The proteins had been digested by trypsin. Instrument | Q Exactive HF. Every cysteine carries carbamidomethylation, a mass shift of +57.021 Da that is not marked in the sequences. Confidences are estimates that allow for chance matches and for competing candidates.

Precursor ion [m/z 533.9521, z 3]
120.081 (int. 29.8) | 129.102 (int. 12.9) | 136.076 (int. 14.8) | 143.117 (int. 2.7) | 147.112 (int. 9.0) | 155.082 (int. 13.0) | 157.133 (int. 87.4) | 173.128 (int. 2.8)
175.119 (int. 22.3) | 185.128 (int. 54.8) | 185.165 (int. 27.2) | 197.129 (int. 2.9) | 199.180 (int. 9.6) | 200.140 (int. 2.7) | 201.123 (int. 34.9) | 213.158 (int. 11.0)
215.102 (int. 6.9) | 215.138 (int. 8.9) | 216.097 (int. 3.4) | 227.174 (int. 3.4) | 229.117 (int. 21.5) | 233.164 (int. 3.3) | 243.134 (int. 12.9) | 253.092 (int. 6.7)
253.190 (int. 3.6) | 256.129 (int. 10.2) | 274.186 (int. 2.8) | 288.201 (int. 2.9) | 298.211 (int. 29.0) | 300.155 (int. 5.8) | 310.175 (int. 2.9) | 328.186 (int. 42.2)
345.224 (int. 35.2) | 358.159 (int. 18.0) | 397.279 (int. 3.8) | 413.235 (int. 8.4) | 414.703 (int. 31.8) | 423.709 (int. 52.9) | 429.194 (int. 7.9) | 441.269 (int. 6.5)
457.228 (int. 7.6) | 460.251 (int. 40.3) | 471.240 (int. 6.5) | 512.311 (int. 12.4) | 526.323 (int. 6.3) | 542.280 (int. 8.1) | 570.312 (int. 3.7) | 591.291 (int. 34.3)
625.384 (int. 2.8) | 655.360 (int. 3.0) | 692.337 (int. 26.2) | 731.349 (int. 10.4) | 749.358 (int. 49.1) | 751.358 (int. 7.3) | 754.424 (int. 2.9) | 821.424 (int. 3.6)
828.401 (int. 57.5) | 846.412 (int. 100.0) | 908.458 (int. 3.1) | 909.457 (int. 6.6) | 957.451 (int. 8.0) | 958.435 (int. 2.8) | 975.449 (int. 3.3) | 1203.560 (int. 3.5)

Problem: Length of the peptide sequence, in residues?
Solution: 15 amino acid residues.

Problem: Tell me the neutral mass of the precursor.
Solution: A neutral mass of 1598.834 Da follows from (m/z − 1.00728) × 3.

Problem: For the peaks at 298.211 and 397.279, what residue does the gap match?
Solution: The residue mass of valine (V) is 99.068, which matches the gap of 99.068.

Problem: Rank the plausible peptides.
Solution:
#1 AILVDLEPGTMDAVR - 0.99

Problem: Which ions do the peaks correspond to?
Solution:
| m/z | ion |
|---|---|
| 175.12 | y1 |
| 274.19 | y2 |
| 345.22 | y3 |
| 460.25 | y4 |
| 591.29 | y5 |
| 692.34 | y6 |
| 749.36 | y7 |
| 846.41 | y8 |
| 423.71 | y8++ |
| 975.45 | y9 |
| 1203.56 | y11 |
| 185.13 | b2 |
| 298.21 | b3 |
| 397.28 | b4 |
| 512.31 | b5 |
| 625.38 | b6 |
| 754.42 | b7 |
| 731.35 | y7-H2O |
| 828.40 | y8-H2O |
| 414.70 | y8-H2O++ |
| 957.45 | y9-H2O |
| 958.44 | y9-NH3 |
| 157.13 | a2 |
| 155.08 | PG internal |
| 185.17 | LV-CO internal |
| 199.18 | IL-CO internal |
| 201.12 | DL-CO internal |
| 213.16 | LV internal |
| 215.10 | VD internal |
| 215.14 | LE-CO internal |
| 227.17 | IL internal |
| 229.12 | DL internal |
| 243.13 | LE internal |
| 256.13 | PGT internal |
| 328.19 | LVD internal |
| 358.16 | DLE internal |
| 441.27 | ILVD internal |
| 457.23 | VDLE internal |

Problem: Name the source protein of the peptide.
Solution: Tubulin beta chain (100114292, A0A7M7G7H9), residues 63 to 77.

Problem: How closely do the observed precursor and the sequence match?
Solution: m/z (calc) = 533.9519; error = +0.4 ppm.